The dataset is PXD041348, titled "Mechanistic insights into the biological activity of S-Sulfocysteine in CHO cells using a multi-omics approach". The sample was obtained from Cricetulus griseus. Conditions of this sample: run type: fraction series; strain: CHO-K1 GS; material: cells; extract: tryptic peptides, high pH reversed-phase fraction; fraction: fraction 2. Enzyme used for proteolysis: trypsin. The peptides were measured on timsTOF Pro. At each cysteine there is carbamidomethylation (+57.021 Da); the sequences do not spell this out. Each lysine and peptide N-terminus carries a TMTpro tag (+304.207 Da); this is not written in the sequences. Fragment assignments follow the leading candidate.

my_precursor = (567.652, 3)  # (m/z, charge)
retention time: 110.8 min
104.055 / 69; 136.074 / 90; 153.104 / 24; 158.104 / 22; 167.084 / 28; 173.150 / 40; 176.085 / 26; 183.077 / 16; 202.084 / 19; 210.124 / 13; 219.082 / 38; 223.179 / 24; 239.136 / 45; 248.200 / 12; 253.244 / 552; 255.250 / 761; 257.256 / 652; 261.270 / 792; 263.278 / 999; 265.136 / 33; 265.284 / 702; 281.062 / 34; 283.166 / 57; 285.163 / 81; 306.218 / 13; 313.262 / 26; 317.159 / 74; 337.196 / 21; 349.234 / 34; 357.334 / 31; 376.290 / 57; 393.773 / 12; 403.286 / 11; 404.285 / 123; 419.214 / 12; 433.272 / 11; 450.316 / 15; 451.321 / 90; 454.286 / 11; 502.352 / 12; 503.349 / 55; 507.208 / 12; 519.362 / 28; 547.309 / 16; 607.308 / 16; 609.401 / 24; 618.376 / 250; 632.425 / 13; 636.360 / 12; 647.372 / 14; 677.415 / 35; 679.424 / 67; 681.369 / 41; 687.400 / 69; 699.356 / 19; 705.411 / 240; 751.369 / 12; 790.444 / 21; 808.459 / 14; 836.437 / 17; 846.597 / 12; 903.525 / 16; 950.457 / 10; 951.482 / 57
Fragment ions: 451.321 is y1 +K; 679.424 is y3 +LD; 404.285 is b1 +V; 503.349 is b2 +V; 618.376 is b3 +D; 705.411 is b4 +S; 836.437 is b5 +M; 951.482 is b6 +D; 687.400 is b4-H2O; 376.290 is a1; 677.415 is a4; 808.459 is a5; 104.055 is M immonium
Call: VVDSMDALDK, probability 99%
Formula: C61[13C]14H127N13[15N]4O24S
Calculated mass: 1699.9312 Da
Share of listed intensity explained: 17%
Cleavages seen: 8 of 9
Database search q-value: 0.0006
Precursor neutral mass: 1699.934 Da